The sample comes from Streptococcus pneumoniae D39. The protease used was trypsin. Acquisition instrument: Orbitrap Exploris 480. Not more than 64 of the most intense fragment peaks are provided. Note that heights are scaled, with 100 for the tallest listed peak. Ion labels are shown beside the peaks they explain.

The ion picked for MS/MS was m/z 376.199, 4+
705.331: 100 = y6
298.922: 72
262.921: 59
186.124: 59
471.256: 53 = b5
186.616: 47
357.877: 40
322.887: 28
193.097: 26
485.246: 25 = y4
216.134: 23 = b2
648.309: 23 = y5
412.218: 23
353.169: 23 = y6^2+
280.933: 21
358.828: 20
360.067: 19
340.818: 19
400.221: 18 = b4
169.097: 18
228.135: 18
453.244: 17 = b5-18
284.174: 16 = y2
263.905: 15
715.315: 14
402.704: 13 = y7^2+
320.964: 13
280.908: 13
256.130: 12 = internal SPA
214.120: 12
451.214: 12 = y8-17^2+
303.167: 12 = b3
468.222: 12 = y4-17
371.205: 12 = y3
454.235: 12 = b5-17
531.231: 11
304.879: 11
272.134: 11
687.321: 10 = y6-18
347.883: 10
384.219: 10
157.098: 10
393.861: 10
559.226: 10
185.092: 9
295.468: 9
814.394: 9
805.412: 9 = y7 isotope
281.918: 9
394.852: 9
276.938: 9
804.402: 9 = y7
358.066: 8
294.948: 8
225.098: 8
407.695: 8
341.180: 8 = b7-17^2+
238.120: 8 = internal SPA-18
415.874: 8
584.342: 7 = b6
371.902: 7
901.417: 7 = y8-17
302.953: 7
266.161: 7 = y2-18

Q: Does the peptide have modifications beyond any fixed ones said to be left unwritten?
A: No modification to report.

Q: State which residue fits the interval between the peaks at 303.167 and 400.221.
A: Difference 97.054, in line with proline (P) (residue mass 97.053).

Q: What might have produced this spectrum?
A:
* SKSPALNVGYNSHK - 99%